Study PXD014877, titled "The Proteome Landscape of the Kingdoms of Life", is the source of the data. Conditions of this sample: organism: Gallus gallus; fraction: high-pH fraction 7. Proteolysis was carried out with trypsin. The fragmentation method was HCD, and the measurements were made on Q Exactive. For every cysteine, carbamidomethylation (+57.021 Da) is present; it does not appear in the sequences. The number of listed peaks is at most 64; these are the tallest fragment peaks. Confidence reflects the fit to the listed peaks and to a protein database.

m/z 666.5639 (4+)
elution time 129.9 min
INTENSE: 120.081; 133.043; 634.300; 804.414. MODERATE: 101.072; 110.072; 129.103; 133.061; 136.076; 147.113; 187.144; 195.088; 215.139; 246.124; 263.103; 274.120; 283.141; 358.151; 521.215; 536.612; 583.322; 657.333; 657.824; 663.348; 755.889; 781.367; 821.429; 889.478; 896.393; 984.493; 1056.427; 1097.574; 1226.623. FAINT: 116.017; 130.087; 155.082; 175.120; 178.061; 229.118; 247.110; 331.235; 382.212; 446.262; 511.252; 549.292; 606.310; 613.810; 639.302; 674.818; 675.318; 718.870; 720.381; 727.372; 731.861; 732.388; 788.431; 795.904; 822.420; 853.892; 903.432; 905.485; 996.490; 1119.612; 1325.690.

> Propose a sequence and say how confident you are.
GHYYLFDCPGQVELYTHHDALK - 99%

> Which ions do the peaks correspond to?
101.072 imm Q
110.072 imm H
120.081 imm F
129.103 y1-H2O
130.087 y1-NH3
133.043 imm C(cam)
136.076 imm Y
147.113 y1
155.082 int(PG)
195.088 b2
229.118 int(VE)
263.103 int(FD)
283.141 int(PGQ)
331.235 y3
358.151 b3
382.212 int(PGQV)
446.262 y4
511.252 int(PGQVE)
521.215 b4
536.612 y14(3+)
549.292 y9(2+)
583.322 y5
613.810 y10(2+)
634.300 b5
663.348 y11(2+)
718.870 y12-NH3(2+)
720.381 y6
727.372 y12(2+)
755.889 y13(2+)
781.367 b6
795.904 y14-NH3(2+)
804.414 y14(2+)
821.429 y7
896.393 b7
984.493 y8
1056.427 b8
1097.574 y9
1226.623 y10
1325.690 y11

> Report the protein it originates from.
GPN-loop GTPase 2 (GPN2, A0A8V0YC06, Gallus gallus), residues 107 to 128.

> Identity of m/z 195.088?
At m/z 195.088: b2, corresponding to the first 2 residues (GH), charge 1+.

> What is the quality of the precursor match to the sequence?
-0.4 ppm, based on a calculated m/z of 666.5641.

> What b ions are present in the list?
b2, b3, b4, b5, b6, b7 and b8.